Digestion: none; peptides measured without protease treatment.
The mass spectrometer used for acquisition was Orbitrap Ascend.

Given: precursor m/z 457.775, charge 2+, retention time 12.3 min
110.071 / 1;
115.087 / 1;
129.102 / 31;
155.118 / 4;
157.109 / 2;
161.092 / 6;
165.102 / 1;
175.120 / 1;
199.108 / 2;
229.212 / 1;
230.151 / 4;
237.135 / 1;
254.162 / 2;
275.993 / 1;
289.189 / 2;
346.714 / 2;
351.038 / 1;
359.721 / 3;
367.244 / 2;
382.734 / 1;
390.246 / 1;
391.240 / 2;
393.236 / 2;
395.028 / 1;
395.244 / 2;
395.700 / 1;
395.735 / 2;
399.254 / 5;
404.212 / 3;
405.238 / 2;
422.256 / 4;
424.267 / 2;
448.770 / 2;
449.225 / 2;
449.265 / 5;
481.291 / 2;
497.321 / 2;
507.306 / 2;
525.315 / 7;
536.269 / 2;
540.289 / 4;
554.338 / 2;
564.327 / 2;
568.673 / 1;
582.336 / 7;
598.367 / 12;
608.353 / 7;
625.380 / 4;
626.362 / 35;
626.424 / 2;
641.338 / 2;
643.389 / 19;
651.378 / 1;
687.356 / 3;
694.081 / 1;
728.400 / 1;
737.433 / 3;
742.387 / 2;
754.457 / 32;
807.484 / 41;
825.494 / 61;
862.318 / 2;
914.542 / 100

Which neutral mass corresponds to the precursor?
Taking the proton mass 1.00728 off the m/z and then multiplying by 2 gives 913.535 Da.

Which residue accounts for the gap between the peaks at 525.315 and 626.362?
The peaks are 101.047 apart, matching threonine (T) with residue mass 101.048.

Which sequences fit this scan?
- RPLGTTKAA	0.99

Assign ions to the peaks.
- 161.09: y2
- 289.19: y3
- 254.16: b2
- 367.24: b3
- 424.27: b4
- 525.32: b5
- 626.36: b6
- 754.46: b7
- 825.49: b8
- 237.14: b2-17
- 507.31: b5-18
- 608.35: b6-18
- 737.43: b7-17
- 807.48: b8-18
- 497.32: a5
- 598.37: a6
- 448.77: p-18^2
- 449.27: p-17^2
- 914.54: p
- 230.15: internal TK